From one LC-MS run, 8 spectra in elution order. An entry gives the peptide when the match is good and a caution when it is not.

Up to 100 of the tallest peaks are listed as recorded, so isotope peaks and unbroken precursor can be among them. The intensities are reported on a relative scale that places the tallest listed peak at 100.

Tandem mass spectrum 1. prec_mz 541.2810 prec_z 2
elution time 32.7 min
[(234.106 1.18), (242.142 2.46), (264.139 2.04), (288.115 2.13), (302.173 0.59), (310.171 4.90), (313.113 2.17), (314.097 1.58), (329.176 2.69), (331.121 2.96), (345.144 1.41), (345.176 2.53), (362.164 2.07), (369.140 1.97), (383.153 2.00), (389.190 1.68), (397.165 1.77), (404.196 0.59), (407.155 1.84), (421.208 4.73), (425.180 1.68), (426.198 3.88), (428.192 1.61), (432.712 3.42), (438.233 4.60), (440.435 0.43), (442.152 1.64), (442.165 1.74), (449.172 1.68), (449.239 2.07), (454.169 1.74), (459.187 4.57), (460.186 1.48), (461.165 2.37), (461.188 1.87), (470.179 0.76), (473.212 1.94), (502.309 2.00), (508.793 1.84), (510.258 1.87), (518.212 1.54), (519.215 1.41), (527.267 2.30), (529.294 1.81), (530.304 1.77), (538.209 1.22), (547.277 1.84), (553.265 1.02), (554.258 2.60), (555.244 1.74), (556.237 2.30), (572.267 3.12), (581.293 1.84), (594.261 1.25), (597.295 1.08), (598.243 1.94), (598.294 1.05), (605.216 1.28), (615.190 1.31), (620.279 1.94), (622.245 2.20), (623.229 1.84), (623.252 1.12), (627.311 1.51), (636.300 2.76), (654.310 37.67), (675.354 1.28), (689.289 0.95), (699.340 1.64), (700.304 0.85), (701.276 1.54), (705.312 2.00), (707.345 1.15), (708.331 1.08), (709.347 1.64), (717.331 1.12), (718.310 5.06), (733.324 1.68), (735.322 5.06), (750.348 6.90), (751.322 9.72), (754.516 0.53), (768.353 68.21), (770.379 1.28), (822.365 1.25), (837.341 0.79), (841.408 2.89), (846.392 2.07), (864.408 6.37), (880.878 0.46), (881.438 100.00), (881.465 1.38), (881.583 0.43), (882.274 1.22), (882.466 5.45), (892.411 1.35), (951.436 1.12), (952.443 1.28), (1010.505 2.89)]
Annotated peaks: 310.171: y2 | 438.233: y3 | 553.265: y4 | 654.310: y5 | 768.353: y6 | 881.438: y7 | 529.294: b5 | 421.208: y3-NH3 | 636.300: y5-H2O | 750.348: y6-H2O | 751.322: y6-NH3 | 864.408: y7-NH3 | 432.712: y7-NH3^2+ | 627.311: b6-NH3 | 345.144: int. TDQ | 407.155: int. DQY
Putative IDs:
1. SILNTDQYK, 99%
Modifications: none
Precursor neutral mass: 1080.547 Da

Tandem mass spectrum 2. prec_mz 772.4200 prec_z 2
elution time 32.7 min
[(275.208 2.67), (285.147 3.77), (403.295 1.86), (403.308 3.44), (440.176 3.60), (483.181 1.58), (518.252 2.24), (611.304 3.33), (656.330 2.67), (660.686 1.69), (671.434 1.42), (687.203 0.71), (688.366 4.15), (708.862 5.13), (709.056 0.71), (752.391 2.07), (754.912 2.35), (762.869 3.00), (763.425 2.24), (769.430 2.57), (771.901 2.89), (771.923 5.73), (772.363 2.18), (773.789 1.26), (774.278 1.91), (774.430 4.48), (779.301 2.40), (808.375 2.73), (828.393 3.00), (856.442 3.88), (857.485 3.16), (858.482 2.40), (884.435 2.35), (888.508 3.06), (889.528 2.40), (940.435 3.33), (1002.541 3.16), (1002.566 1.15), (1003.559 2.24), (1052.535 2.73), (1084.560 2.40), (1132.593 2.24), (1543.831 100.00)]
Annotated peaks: 275.208: y2 | 403.308: y3 | 888.508: y8 | 1002.566: y9 | 656.330: b6 | 884.435: b8 | 752.391: b7-NH3 | 856.442: a8 | 763.425: precursor-H2O^2+ | 1543.831: precursor
Putative IDs:
1. GIELENIDAADKKK, 90%
Modifications: none
Precursor neutral mass: 1542.825 Da

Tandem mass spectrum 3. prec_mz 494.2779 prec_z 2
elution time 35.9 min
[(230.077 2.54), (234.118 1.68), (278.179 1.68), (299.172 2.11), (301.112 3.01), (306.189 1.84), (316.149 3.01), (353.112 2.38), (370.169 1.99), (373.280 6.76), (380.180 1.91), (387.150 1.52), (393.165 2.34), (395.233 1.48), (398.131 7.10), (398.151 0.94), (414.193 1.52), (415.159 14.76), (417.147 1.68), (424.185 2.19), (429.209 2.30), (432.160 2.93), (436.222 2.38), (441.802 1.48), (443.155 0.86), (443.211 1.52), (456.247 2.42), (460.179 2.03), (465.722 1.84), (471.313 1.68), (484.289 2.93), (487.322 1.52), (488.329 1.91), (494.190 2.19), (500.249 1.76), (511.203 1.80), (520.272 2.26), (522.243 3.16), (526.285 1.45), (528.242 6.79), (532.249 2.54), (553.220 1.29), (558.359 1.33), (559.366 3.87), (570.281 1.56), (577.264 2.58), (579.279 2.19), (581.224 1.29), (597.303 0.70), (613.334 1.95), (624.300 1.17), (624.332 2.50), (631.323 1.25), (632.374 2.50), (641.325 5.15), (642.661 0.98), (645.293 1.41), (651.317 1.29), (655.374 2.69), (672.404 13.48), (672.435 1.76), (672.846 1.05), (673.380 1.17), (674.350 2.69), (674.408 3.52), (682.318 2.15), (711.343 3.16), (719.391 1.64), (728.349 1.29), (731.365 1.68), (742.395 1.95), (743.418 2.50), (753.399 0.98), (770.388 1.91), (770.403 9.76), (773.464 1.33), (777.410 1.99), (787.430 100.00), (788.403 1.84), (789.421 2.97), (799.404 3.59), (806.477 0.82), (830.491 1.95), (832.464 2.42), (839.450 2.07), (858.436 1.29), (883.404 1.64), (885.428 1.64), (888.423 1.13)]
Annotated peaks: 373.280: y3 | 487.322: y4 | 558.359: y5 | 672.404: y6 | 787.430: y7 | 316.149: b3 | 728.349: b7 | 655.374: y6-NH3 | 770.403: y7-NH3 | 230.077: int. DN | 299.172: int. ANL | 301.112: int. DNA | 415.159: int. DNAN
Putative IDs:
1. SIDNANLLK, 50%
2. SIDNANILK, 50%
The I/L forms fit the peaks equally well.
Precursor neutral mass: 986.541 Da

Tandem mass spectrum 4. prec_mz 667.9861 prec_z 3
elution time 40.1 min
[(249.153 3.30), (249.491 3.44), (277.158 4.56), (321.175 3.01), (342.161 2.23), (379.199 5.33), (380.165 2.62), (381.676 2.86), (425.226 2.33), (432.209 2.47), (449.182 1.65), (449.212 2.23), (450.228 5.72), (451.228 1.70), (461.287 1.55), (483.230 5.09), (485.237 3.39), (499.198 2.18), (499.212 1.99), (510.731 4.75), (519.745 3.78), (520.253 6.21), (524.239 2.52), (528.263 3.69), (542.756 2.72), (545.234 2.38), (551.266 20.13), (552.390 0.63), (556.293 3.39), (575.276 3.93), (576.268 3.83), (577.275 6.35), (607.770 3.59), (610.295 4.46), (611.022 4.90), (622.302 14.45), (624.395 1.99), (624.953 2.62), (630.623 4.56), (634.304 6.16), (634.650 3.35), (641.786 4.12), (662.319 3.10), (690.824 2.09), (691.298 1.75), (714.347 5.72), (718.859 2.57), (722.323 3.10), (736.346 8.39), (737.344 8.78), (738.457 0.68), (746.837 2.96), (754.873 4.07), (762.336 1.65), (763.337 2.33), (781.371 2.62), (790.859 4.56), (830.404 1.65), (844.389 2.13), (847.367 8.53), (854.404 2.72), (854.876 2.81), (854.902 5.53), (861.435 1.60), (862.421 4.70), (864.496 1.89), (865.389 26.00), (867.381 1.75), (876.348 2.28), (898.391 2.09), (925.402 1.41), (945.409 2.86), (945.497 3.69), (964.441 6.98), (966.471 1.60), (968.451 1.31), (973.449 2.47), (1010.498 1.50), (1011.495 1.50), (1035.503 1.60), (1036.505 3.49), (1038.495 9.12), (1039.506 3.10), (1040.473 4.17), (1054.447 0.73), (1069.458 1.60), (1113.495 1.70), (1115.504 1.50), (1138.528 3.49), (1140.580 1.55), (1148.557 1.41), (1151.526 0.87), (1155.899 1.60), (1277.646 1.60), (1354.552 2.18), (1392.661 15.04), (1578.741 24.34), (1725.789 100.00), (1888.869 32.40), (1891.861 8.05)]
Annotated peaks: 321.175: y3 | 450.228: y4 | 551.266: y5 | 622.302: y6 | 736.346: y7 | 865.389: y8 | 964.441: y9 | 1035.503: y10 | 575.276: y11^2+ | 1277.646: y12 | 1392.661: y13 | 1578.741: y15 | 1725.789: y16 | 1888.869: y17 | 277.158: b2 | 610.295: b5 | 1038.495: b9 | 519.745: b9^2+ | 690.824: b12^2+ | 432.209: y4-H2O | 847.367: y8-H2O | 854.404: y16-H2O^2+ | 854.876: y16-NH3^2+ | 1010.498: a9 | 662.319: precursor-NH3^3+ | 451.228: y4 13C | 854.902: y16-H2O^2+ 13C | 1011.495: a9 13C | 1039.506: b9 13C
Putative IDs:
1. LYFGEDKNAVENATESSK, 50%
2. IYFGEDKNAVENATESSK, 50%
The I/L forms fit the peaks equally well.
Precursor neutral mass: 2000.936 Da

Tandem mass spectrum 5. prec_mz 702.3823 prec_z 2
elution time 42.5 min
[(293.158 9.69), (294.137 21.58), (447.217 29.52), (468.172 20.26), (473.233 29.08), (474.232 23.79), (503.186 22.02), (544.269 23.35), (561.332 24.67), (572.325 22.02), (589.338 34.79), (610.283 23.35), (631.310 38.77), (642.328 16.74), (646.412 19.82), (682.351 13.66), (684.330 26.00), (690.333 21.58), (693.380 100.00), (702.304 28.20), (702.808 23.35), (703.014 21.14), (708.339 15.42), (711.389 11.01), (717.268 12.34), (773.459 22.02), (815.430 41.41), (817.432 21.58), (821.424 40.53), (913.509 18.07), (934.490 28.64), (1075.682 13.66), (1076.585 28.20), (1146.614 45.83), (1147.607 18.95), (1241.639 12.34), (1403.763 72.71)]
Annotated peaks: 473.233: y4 | 544.269: y5 | 631.310: y6 | 815.430: y8 | 1146.614: y11 | 589.338: b5 | 773.459: b7 | 684.330: y7-H2O | 913.509: b9-H2O | 693.380: precursor-H2O^2+ | 1403.763: precursor
Putative IDs:
1. EKAFLLASAPDNK, 90%
Modifications: none
Precursor neutral mass: 1402.750 Da

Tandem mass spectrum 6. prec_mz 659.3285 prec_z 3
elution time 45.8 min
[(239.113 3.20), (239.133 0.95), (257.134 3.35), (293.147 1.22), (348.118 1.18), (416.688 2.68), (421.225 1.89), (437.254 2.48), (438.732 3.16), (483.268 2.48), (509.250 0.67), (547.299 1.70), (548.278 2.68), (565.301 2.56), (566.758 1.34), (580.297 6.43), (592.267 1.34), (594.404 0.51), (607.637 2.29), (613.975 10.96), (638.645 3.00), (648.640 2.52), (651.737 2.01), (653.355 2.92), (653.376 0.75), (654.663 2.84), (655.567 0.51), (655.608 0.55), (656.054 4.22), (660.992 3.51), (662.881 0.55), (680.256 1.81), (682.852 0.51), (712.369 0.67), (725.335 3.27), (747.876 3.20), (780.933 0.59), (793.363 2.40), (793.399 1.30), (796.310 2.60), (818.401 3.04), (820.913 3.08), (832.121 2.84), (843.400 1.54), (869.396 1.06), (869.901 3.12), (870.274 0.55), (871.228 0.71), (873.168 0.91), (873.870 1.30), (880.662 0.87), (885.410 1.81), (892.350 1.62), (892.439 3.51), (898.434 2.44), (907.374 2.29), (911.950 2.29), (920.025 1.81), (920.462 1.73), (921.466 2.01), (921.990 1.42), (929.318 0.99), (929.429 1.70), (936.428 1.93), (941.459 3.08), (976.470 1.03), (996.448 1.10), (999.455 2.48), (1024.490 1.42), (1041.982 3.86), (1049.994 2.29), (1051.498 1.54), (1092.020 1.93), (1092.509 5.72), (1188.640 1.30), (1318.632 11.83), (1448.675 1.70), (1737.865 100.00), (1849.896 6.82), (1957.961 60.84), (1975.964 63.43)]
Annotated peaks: 437.254: y3 | 712.369: y5 | 483.268: y7^2+ | 820.913: y12^2+ | 1737.865: y13 | 239.113: b2 | 843.400: b13-NH3^2+ | 892.439: b14-H2O^2+ | 1975.964: precursor
Putative IDs:
1. HTPFHNNYRPQFYVR, 85%
Modifications: none
Precursor neutral mass: 1974.964 Da

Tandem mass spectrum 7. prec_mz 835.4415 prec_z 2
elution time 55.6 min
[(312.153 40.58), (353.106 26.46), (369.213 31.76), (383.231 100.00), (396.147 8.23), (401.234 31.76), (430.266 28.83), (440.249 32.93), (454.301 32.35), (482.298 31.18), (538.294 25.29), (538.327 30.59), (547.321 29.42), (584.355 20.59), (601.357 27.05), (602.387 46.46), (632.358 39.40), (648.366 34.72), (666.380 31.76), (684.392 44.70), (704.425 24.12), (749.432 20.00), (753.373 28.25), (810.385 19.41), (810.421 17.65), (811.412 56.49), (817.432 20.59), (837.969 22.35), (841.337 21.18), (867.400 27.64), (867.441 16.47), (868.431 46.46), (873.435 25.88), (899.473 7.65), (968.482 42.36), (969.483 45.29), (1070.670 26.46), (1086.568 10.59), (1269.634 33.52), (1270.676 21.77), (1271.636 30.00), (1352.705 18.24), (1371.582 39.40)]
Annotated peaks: 538.294: y4 | 810.421: y8 | 867.441: y9 | 968.482: y10 | 1269.634: y13 | 401.234: b4 | 601.357: b6 | 1352.705: y14-H2O | 383.231: b4-H2O | 482.298: b5-H2O | 684.392: b7-H2O | 899.473: b10-H2O | 969.483: y10 13C
Putative IDs:
1. VSITVTTTGGSGALSYR, 90%
Modifications: none
Precursor neutral mass: 1668.868 Da

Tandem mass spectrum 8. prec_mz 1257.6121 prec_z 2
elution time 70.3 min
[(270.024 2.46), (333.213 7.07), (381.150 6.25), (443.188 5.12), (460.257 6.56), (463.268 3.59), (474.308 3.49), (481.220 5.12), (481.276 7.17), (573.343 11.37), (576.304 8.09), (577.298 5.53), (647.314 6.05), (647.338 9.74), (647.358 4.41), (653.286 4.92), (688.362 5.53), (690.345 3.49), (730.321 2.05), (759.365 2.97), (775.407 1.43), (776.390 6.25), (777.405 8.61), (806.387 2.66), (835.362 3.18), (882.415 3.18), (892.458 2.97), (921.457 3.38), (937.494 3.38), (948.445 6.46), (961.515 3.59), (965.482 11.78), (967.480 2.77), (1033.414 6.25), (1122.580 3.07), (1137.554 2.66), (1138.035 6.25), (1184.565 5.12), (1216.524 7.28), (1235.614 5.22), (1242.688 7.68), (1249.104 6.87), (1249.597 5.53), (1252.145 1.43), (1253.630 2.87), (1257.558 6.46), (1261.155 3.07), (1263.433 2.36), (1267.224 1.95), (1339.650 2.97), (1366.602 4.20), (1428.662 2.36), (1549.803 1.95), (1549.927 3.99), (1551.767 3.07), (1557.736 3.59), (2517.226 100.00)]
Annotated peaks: 333.213: y3 | 576.304: y5 | 647.338: y6 | 775.407: y7 | 1122.580: y10 | 460.257: b4 | 573.343: b5 | 688.362: b6 | 965.482: b8 | 948.445: b8-NH3 | 1249.104: precursor-NH3^2+ | 443.188: int. QANE | 1249.597: precursor-NH3^2+ 13C
Putative IDs:
1. LQAFIDNYPNSEYLAQANESVK, 90%
Modifications: none
Precursor neutral mass: 2513.210 Da

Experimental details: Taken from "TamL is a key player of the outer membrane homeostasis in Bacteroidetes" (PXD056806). Sample organism: Flavobacterium johnsoniae. The sample: medium: CYE medium. Digested with trypsin. Tandem mass spectra were obtained on timsTOF Pro.